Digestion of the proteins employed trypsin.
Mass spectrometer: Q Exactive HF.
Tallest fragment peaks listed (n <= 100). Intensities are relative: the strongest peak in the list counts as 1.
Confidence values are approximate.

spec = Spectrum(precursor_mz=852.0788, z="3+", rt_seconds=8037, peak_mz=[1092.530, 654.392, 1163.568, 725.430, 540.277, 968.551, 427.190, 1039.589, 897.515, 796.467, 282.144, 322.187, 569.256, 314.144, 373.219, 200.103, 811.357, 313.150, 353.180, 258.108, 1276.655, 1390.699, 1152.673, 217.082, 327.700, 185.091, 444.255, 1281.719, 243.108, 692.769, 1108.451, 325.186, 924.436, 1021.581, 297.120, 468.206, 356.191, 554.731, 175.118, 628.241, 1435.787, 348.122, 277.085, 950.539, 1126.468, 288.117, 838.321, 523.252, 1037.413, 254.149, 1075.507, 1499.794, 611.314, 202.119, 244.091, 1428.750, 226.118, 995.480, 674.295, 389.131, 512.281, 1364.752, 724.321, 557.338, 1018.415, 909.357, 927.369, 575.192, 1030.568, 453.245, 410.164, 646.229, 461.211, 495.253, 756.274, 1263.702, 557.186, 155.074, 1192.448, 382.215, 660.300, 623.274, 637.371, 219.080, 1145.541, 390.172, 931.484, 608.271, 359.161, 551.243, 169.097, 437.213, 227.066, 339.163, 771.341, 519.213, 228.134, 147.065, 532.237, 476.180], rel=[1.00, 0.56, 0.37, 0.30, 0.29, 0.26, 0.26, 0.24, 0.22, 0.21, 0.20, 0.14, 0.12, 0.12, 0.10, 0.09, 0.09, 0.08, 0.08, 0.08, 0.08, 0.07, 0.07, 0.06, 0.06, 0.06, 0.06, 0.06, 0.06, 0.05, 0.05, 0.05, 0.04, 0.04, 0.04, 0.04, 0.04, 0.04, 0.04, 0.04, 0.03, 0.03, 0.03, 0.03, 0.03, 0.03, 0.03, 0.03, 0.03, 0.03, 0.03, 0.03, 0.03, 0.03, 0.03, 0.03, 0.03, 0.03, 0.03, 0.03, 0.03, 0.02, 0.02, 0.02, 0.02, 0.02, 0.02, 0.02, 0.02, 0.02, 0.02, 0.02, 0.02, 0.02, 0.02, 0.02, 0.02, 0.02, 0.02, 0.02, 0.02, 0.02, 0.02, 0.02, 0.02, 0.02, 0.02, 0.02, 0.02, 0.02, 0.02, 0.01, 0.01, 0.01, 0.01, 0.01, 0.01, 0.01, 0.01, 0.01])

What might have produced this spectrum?
1. [-17.0265]-QVAADTGDDAQAM[+15.9949]ELAATAAPLAPTR 0.99

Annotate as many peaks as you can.
- internal AP, 169.10
- y1, 175.12
- internal AQ, 200.10
- internal DT, 217.08
- internal AM[+15.9949], 219.08
- a3, 254.15
- internal AAD, 258.11
- internal M[+15.9949]E, 277.09
- b3, 282.14
- internal ADT, 288.12
- a4, 325.19
- y6^2, 327.70
- internal AM[+15.9949]E, 348.12
- b4, 353.18
- y3-17, 356.19
- y3, 373.22
- internal DTGD, 389.13
- y4, 444.26
- b5, 468.21
- internal QAM[+15.9949]E, 476.18
- b6-18, 551.24
- y5, 557.34
- b6, 569.26
- b7-18, 608.27
- y6-17, 637.37
- y6, 654.39
- y7, 725.43
- y8, 796.47
- b9-18, 838.32
- y9, 897.52
- b10-18, 909.36
- b10, 927.37
- y10-18, 950.54
- y10, 968.55
- y11-18, 1021.58
- b11-18, 1037.41
- y11, 1039.59
- b12-18, 1108.45
- b12, 1126.47
- y12, 1152.67
- y13-18, 1263.70
- y13, 1281.72
- y14-64, 1364.75
- y14, 1428.75
- y15-64, 1435.79
- y15, 1499.79

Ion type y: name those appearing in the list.
y1, y3, y4, y5, y6, y7, y8, y9, y10, y11, y12, y13, y14 and y15.

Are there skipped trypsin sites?
None were missed.